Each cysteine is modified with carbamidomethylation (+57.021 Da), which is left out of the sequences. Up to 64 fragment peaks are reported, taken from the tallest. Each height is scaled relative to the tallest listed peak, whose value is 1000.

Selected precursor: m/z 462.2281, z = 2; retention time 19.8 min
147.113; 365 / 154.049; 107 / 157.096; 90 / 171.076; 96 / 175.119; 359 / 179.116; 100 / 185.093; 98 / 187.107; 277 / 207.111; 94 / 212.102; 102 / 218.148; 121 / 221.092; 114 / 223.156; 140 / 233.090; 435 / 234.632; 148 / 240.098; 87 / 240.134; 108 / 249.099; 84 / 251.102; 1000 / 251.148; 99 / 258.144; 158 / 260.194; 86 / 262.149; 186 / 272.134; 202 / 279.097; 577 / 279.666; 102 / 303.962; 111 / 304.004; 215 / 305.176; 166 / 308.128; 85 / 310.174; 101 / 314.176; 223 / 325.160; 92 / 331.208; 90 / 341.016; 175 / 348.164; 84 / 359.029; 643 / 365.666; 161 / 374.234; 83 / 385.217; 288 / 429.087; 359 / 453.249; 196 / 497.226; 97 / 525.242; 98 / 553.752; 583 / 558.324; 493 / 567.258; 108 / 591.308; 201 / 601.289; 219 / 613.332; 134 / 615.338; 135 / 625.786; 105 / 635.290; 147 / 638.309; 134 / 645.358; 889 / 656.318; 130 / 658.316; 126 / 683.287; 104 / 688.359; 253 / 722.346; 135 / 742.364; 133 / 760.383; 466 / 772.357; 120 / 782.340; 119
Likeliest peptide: YDSPSQVK
Est. probability: 99%
Competing matches: none
Mods: none; Chemical formula: C40H62N10O15; Theoretical neutral mass: 922.4396 Da; Cleavages seen: 4 of 7; Protein match: Methyl-CpG binding domain protein 3 (MBD3, A0AAA9T4U1); Taxon: Bos taurus; Measured neutral mass: 922.442 Da; Order not fixed by the main ion series: P4-V7
Fragment annotation: 251.102 [a_2] | 645.358 [y_6] | 279.097 [b_2] | 558.324 [y_5] | 760.383 [y_7] | 147.113 [y_1] | 314.176 [y_6-H2O++] | 279.666 [y_5++]

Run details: Taxonomy: Bos taurus. Conditions of this sample: material: testes parenchyma. Enzymatic digestion was performed using trypsin. Instrument: Q Exactive; fragmentation: HCD.